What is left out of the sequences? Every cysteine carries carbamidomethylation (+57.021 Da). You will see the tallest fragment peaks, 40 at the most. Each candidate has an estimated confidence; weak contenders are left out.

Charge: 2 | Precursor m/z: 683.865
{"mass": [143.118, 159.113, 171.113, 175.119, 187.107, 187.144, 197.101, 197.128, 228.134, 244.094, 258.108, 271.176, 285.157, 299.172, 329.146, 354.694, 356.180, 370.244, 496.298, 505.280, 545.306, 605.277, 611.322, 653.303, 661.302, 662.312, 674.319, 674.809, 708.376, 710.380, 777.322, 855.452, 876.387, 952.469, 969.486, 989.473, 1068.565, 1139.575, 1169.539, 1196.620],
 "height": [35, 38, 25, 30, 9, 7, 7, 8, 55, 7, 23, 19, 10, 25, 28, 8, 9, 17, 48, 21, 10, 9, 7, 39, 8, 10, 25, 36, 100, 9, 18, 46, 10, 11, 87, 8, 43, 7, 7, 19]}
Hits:
- GIGAVNFPDAHIR (high)
Formula: C61H95N19O17 | Theoretical neutral mass: 1365.7153 Da | Share of listed intensity explained: 61% | From protein: Ribonuclease Y 2 (rny2, Q6ML54) | Location: 212-224 | Taxon: Bdellovibrio bacteriovorus | Neutral mass: 1365.715 Da
Identified fragments:
  708.38 y6
  969.49 y8
  228.13 b3
  496.30 y4
  855.45 y7
  1068.57 y9
  143.12 a2
  175.12 y1
  299.17 b4
  171.11 b2
  1196.62 y11
  271.18 y2-NH3
  952.47 y8-NH3
  285.16 internal AVN
  354.69 y6^2
  1139.58 y10
  611.32 y5

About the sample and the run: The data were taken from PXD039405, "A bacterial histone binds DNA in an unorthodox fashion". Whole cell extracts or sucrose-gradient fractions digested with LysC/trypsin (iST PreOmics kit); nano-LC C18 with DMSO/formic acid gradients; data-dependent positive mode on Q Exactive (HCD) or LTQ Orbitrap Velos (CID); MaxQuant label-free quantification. Conditions of this sample: organism: Bdellovibrio bacteriovorus; material: cells; extract: whole cell extract; method: Q Exactive, HCD, 120 min gradient. Proteolytic enzyme: trypsin. For these spectra the fragmentation method was HCD.